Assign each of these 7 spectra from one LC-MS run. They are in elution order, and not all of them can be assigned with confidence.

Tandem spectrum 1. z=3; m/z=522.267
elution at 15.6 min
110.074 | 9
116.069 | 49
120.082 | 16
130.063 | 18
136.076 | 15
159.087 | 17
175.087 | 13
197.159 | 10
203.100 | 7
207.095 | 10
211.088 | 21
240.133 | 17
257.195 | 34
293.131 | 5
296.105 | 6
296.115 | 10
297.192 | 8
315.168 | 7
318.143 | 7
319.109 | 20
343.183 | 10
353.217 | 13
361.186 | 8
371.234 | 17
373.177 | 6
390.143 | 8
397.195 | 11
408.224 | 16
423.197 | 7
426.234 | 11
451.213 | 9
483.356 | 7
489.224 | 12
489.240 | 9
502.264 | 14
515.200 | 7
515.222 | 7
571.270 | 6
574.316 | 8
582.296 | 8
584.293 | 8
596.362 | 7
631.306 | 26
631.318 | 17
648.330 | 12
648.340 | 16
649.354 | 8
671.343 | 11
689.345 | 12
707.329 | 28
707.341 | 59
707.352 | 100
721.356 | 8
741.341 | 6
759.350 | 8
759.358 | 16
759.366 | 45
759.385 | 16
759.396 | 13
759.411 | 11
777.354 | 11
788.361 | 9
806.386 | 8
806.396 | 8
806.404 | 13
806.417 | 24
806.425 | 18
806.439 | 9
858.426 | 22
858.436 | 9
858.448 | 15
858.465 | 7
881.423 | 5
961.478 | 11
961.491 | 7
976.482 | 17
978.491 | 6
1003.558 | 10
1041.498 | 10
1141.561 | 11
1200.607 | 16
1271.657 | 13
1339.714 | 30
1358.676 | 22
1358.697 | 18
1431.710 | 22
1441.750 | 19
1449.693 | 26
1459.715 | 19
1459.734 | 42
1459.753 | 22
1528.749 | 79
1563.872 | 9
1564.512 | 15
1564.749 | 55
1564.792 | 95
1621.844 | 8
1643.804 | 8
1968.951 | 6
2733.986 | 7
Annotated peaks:
mz,ion
207.095,y2
707.352,y6
806.417,y7
371.234,b3
502.264,b4
631.306,b5
759.366,b6
858.436,b7
1200.607,b9
1271.657,b10
1358.697,b11
1459.734,b12
689.345,y6-H2O
353.217,b3-H2O
741.341,b6-H2O
671.343,b11-NH3^2
1441.750,b12-H2O
721.356,b12-H2O^2
1564.792,precursor
Sequence: KLEMEQVWRASTS (prob. 98%)
Monoisotopic mass: 1563.7715 Da
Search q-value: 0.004
Protein's organism: Homo sapiens
Residues whose order the peaks leave open: K1-E3, W8-R9

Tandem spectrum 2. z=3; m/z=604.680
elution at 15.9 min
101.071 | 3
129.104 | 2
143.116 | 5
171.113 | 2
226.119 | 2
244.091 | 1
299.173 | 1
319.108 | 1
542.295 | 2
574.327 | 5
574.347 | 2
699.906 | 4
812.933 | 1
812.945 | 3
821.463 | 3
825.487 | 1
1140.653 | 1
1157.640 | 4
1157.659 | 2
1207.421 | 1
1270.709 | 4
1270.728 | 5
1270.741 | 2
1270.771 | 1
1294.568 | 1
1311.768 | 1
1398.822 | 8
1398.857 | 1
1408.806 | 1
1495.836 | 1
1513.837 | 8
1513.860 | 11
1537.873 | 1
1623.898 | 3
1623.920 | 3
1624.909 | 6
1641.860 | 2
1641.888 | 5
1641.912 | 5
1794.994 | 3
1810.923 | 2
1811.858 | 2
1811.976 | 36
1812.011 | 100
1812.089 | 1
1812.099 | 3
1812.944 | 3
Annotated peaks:
mz,ion
574.327,y6
1157.640,y11
1270.728,y12
1398.822,y13
699.906,y13^2
1513.837,y14
1641.912,y15
821.463,y15^2
171.113,b2
299.173,b3
542.295,b5
1495.836,y14-H2O
1623.898,y15-H2O
812.945,y15-NH3^2
143.116,a2
1812.011,precursor
101.071,imm Q
1624.909,y15-H2O+i
Sequence: GLQDKLAQIRDARGALS (prob. 90%)
Monoisotopic mass: 1811.0013 Da
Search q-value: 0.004
Protein's organism: Homo sapiens
Residues whose order the peaks leave open: G1-L2, A7-D11, A12-S17

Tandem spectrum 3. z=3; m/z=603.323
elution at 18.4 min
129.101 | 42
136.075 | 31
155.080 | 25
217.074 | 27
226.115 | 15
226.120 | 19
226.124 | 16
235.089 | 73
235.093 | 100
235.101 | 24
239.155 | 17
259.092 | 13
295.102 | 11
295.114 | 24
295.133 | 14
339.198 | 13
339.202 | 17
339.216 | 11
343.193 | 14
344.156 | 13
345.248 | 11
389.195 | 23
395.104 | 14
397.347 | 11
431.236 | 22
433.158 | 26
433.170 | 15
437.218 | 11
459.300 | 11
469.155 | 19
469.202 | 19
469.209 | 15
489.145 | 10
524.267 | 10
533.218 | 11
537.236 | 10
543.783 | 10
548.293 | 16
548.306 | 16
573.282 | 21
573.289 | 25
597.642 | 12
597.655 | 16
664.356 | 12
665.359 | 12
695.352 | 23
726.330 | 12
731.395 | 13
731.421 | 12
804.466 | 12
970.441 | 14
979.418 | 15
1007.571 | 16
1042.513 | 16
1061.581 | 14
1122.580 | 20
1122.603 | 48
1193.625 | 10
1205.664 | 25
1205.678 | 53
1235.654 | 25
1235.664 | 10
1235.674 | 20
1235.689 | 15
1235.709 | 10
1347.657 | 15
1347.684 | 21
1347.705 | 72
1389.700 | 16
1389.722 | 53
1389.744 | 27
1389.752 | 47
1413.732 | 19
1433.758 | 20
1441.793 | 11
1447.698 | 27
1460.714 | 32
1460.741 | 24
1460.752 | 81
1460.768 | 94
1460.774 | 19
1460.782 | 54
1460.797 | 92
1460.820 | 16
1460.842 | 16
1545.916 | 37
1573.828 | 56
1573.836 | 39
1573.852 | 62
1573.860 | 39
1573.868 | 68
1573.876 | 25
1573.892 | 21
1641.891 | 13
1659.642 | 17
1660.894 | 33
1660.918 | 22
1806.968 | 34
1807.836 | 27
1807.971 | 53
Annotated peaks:
mz,ion
235.093,y2
573.289,y6
1122.580,b10
1235.664,b11
1389.744,b13
1460.774,b14
1573.860,b15
1660.894,b16
1447.698,y14-H2O
597.642,precursor-NH3^3
Sequence: LTKAVEHLDDLPGALSE (prob. 80%)

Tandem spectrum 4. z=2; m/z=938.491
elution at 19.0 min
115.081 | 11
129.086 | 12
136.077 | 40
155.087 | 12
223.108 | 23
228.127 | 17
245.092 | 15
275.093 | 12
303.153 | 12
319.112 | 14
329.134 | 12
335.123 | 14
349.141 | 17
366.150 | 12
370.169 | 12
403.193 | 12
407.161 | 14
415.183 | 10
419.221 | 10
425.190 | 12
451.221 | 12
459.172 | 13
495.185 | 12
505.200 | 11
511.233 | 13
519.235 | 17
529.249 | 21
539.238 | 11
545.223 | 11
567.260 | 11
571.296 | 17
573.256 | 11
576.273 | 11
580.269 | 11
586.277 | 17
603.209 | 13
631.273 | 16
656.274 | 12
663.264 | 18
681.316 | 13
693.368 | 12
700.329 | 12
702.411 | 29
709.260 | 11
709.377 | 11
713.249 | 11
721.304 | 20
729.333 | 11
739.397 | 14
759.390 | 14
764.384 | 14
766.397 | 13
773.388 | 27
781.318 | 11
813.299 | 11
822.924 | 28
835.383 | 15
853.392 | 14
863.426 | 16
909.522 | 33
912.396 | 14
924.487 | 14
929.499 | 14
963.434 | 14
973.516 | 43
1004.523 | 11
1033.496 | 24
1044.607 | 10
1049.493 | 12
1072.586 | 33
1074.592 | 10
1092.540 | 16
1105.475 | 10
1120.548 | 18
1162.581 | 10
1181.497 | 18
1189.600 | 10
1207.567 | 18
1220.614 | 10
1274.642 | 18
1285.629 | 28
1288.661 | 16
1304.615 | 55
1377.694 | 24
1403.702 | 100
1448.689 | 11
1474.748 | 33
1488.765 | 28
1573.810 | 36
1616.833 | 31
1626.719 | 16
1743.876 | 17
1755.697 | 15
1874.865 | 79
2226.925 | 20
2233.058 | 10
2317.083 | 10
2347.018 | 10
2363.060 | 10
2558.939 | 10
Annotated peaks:
mz,ion
909.522,b9
1072.586,b10
1288.661,b12
1403.702,b13
1573.810,b15
822.924,b16^2
1743.876,b17
1488.765,y15-NH3
136.077,imm Y
Sequence: VPSSPTRLAYTDDLGAVGG (prob. 85%)
Monoisotopic mass: 1874.9374 Da
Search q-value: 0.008
Protein's organism: Homo sapiens
Residues whose order the peaks leave open: V1-A9, T11-D12, L14-G15

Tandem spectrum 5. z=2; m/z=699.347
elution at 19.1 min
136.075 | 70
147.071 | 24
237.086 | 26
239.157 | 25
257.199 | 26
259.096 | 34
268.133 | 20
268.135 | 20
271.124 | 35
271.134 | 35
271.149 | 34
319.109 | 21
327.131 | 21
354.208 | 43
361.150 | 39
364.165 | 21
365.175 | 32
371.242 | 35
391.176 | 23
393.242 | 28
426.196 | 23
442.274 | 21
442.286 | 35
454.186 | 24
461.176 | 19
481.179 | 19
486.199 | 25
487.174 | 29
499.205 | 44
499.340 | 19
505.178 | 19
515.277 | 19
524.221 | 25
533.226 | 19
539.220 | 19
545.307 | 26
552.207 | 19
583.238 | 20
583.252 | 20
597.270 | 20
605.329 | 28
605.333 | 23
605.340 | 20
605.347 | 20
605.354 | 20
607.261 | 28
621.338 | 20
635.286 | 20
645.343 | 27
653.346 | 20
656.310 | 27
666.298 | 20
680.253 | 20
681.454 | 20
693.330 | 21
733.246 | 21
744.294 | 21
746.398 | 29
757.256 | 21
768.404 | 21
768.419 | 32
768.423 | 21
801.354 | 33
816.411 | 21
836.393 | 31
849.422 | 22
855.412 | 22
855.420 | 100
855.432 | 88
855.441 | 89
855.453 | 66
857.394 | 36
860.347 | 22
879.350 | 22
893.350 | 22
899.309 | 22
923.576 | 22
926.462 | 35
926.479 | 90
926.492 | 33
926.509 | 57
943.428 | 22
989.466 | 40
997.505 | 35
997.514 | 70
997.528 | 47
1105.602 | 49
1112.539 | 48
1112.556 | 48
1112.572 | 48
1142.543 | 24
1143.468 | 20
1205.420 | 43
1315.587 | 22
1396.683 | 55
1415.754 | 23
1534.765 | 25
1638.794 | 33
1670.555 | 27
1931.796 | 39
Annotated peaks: no assignments
Sequence: no reliable match

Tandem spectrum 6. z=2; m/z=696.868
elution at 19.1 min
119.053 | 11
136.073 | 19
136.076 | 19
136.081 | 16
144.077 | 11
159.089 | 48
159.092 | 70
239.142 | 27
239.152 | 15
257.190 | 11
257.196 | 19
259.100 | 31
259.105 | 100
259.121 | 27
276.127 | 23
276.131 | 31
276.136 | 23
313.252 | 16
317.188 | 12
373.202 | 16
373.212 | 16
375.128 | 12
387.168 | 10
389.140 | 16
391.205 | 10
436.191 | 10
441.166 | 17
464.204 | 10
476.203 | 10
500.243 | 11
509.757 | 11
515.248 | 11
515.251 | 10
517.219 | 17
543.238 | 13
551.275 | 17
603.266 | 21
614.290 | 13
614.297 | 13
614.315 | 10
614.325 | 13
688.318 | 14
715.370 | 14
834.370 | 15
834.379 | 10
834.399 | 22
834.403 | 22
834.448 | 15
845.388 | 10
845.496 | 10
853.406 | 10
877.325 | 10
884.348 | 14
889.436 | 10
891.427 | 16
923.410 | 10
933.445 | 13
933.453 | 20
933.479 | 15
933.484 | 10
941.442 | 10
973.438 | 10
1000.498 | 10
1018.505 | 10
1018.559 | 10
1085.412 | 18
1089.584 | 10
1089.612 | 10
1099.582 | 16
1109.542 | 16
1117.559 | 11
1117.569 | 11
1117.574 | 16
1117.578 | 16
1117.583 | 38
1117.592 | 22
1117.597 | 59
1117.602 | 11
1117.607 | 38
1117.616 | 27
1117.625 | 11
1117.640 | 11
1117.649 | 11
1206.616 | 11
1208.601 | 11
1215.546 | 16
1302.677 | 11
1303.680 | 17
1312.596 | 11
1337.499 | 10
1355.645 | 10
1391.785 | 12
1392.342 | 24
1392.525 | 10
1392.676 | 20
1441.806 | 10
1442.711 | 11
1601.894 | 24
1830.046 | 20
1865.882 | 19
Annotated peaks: no assignments
Sequence: none found

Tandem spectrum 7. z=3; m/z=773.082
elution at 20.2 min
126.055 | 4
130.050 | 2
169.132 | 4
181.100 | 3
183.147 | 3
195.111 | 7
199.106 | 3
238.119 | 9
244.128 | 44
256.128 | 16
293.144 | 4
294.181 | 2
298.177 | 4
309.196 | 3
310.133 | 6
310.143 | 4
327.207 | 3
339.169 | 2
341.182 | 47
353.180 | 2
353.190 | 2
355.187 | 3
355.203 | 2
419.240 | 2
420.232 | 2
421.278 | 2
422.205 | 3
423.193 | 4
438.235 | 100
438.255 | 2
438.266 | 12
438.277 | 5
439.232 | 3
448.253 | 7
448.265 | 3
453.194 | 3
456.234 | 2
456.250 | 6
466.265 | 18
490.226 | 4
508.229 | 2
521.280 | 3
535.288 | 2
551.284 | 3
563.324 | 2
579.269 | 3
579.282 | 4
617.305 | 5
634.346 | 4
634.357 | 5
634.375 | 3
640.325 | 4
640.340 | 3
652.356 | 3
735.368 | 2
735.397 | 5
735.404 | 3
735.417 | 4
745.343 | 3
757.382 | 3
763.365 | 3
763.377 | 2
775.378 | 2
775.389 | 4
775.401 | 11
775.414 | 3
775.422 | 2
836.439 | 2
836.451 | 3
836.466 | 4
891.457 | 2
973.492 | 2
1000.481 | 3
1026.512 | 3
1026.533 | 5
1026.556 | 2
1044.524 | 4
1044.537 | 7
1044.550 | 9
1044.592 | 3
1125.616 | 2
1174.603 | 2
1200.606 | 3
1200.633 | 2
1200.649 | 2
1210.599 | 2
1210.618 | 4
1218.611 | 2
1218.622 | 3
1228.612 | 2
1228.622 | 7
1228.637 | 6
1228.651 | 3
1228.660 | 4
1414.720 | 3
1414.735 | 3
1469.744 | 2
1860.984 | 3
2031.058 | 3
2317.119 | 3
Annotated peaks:
mz,ion
244.128,y2
341.182,y3
438.235,y4
634.357,y6
735.404,y7
256.128,b3
353.180,b4
466.265,b5
563.324,b6
775.401,b8
973.492,b10
1044.537,b11
1228.622,b13
130.050,y1-NH3
238.119,b3-H2O
448.253,b5-H2O
757.382,b8-H2O
1026.533,b11-H2O
1210.618,b13-H2O
438.266,a5
1200.633,a13
181.100,internal TP-H2O
195.111,internal PP
199.106,internal TP
294.181,internal PVP
298.177,internal VTP
310.143,internal PPD
339.169,internal PSPG
355.203,internal PGTV
456.250,internal PGTVT
551.284,internal PTAPSP
579.282,internal PPDPTA
Sequence: PGTPLPPDPTAPSPGTVTPVPPPQ (prob. 99%)
Monoisotopic mass: 2316.2002 Da
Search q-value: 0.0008
Protein's organism: Homo sapiens
Residues whose order the peaks leave open: P1-T3, P7-D8, P9-T10, P12-S13, P14-V17, P19-V20, P23-Q24

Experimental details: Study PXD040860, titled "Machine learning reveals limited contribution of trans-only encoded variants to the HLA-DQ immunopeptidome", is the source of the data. Source species: Homo sapiens. Sample conditions: run type: fraction series; strain: IHW09061; material: HLA-homozygous B lymphoblastoid cells; medium: RPMI with 15% fetal bovine serum and sodium pyruvate; extract: HLA-DQ-bound peptides (SPVL3 antibody affinity eluate); fraction: RP-HPLC fraction 21. These peptides were analyzed without prior protease digestion. The measurements were made on TripleTOF 5600.